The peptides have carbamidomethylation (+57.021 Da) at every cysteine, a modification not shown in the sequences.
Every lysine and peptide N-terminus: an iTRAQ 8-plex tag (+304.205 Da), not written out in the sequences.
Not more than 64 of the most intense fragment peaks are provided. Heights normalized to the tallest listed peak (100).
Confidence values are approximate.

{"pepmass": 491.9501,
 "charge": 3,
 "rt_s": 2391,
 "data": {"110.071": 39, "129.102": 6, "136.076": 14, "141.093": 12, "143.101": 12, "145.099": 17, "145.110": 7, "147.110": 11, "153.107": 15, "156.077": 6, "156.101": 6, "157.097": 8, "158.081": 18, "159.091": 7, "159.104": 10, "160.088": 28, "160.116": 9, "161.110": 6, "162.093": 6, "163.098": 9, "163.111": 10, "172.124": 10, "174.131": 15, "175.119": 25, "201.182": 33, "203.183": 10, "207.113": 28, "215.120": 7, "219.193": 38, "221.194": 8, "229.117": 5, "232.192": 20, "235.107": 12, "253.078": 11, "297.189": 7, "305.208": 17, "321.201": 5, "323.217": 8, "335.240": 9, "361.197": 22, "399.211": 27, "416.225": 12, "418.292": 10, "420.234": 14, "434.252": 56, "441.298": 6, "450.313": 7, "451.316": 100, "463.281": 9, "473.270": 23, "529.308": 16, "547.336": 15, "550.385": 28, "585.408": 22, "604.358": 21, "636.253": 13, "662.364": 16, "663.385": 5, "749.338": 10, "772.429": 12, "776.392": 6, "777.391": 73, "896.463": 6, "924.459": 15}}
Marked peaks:
ion	m/z
y1	451.316
y2	550.385
b1	434.252
b2	547.336
b3	662.364
b4	777.391
b5	924.459
a5	896.463
Likeliest peptide: ELDDFVK (98%)
Modified residues: only the fixed ones; Formula: C53[13C]14H108N14[15N]2O20; Calculated mass: 1472.8336 Da; Precursor error: -3.5 ppm; Share of listed intensity explained: 29%; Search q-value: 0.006; Protein: Protein disulfide-isomerase (C7M84_004883, A0A423TJ95); Position in protein: 452-458; Protein's organism: Penaeus vannamei; Observed mass: 1472.828 Da; Stretches of unproven order: none

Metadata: Sample from Penaeus vannamei. Sample conditions: material: hepatopancreas; treatment: white spot syndrome virus infection; time: 12 h post infection. Digestion: trypsin. Note that the instrument was Q Exactive HF.